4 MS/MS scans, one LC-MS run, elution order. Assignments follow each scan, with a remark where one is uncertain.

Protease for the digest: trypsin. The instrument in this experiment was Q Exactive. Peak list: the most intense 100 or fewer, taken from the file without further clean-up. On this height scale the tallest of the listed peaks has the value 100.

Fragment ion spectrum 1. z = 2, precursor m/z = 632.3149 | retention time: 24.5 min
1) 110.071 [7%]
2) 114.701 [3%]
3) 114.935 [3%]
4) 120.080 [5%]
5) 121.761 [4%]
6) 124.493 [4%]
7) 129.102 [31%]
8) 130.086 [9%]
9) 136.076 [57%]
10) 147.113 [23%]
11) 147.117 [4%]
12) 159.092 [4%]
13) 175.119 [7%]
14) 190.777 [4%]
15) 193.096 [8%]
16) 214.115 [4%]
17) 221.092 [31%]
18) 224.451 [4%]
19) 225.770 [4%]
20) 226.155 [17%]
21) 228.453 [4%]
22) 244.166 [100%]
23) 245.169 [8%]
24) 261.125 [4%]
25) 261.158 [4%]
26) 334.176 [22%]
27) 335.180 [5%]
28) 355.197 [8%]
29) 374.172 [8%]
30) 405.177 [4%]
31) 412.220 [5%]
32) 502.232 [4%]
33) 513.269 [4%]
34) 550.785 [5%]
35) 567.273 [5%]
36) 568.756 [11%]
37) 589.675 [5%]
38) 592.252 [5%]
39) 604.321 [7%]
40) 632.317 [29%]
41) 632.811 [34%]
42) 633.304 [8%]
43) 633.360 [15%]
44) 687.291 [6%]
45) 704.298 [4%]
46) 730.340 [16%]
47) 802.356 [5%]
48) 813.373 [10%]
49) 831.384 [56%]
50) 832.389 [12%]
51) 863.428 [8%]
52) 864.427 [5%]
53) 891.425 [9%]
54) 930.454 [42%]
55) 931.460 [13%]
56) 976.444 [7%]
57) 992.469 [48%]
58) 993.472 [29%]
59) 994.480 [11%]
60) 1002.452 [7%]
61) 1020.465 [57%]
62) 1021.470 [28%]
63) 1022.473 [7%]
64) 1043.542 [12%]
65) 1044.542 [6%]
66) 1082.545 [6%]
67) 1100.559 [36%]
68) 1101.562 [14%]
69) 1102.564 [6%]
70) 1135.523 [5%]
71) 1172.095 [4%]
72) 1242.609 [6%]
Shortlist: {"YGLVTYATEPK + a sodium ion in place of a proton (+21.982 Da) (site open)": "90%"}
Peak assignments:
y2: 244.166
b9: 1020.465
immonium Y: 136.076
y7: 831.384
a9: 992.469
y8: 930.454
y10: 1100.559
b2: 221.092
y1-18: 129.102
a9 13C: 993.472
prec^2: 632.317
b9 13C: 1021.470
y1: 147.113
b3: 334.176
y2-18: 226.155
y6: 730.340
y10 13C: 1101.562
y8 13C: 931.460
y7 13C: 832.389
y9: 1043.542
a9 13C2: 994.480
y7-18: 813.373
y1-17: 130.086
a2: 193.096
y2 13C: 245.169
b9-18: 1002.452
b9 13C2: 1022.473
y9 13C: 1044.542
y10 13C2: 1102.564
y10-18: 1082.545
y10^2: 550.785
b3 13C: 335.180
y5: 567.273
y9-18^2: 513.269

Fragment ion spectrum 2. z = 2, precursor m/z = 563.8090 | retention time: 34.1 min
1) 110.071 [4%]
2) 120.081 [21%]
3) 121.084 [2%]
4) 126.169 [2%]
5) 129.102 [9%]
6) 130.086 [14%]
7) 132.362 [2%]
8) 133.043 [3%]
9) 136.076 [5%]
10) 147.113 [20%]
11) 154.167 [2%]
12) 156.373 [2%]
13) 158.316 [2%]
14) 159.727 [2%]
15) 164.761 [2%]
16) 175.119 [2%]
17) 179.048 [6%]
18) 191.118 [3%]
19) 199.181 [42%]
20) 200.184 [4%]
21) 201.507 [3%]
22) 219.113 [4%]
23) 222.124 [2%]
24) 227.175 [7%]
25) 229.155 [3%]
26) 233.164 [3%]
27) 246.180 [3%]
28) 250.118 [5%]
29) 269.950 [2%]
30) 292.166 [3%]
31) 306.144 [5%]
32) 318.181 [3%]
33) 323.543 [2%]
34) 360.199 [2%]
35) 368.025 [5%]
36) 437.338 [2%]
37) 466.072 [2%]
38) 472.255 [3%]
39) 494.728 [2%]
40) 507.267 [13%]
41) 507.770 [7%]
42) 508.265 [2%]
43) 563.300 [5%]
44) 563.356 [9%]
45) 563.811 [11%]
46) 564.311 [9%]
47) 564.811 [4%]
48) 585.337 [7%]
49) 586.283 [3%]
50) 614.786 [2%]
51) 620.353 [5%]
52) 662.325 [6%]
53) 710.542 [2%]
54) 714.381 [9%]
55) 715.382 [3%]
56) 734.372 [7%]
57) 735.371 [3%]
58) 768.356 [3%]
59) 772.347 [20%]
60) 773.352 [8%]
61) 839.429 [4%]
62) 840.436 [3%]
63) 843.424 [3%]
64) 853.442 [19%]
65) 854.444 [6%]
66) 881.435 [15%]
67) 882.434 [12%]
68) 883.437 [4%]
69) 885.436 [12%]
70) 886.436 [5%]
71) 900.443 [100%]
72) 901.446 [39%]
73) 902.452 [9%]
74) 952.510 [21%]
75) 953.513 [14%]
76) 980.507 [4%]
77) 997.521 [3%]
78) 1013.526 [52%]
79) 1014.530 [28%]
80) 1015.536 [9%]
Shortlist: none found

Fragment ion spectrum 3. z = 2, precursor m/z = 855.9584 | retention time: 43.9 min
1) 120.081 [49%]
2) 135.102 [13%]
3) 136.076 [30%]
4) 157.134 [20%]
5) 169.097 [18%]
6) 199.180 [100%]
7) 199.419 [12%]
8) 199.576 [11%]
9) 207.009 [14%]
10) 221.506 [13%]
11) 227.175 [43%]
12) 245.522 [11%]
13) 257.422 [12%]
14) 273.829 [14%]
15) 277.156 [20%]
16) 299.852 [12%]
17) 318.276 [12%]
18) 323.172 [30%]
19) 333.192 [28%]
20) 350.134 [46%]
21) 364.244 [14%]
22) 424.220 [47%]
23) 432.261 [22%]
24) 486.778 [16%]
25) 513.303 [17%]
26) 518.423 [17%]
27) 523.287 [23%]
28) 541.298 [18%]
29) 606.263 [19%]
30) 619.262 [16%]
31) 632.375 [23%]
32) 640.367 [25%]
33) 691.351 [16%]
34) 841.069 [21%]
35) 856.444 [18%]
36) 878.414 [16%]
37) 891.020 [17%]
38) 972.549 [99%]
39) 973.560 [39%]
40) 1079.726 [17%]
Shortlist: {"LISDFYPGSVTVVWK": "85%"}
Peak assignments:
a2: 199.180
y9: 972.549
immonium F: 120.081
internal SDF: 350.134
b2: 227.175
y9 13C: 973.560
immonium Y: 136.076
y2: 333.192
y5: 632.375
y3: 432.261
internal PGSVTV: 541.298
y9^2: 486.778

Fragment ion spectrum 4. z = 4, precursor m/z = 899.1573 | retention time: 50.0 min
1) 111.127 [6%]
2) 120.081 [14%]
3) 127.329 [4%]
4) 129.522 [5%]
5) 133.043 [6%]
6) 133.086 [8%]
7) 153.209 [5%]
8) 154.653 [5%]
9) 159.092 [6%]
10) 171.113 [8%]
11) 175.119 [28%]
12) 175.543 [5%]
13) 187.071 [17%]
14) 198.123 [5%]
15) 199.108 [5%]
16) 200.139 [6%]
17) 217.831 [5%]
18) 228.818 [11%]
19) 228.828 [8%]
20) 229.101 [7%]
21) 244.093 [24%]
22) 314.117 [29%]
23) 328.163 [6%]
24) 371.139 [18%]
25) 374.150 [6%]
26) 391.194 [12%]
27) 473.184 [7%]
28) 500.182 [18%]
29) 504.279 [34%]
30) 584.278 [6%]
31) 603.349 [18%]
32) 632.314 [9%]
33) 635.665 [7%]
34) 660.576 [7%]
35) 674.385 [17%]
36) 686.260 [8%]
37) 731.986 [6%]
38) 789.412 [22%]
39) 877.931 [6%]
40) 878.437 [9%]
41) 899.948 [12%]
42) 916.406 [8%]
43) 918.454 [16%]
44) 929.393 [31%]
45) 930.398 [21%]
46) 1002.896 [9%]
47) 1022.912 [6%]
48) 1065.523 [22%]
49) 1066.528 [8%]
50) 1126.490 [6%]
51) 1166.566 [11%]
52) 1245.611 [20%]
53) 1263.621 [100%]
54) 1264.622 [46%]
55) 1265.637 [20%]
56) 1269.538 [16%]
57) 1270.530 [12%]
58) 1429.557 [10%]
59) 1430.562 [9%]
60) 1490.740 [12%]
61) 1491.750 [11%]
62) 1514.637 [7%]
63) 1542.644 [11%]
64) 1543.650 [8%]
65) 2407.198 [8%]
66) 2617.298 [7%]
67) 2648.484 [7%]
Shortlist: {"C(+39.99)LGGEWSRPQDC(+57.02)ISTNC(+57.02)VNLPTFEDAVLTDR": "70%"}
Peak assignments:
y11: 1263.621
y11 13C: 1264.622
y4: 504.279
b8: 929.393
b3: 314.117
y1: 175.119
internal QD: 244.093
y9: 1065.523
y7: 789.412
b8 13C: 930.398
y11-18: 1245.611
b4: 371.139
y5: 603.349
b5: 500.182
internal GE: 187.071
y6: 674.385
b11: 1269.538
y8: 918.454
immonium F: 120.081
y13: 1490.740
y3: 391.194
b13: 1542.644
y13 13C: 1491.750
y10: 1166.566
b12: 1429.557
b17^2: 1002.896
b12 13C: 1430.562
y11^2: 632.314
b6: 686.260
y9 13C: 1066.528
b13 13C: 1543.650
internal LG: 171.113
a2: 229.101
immonium W: 159.092
immonium C(cam): 133.043
internal NC(+57.02)V: 374.150
internal PT: 199.108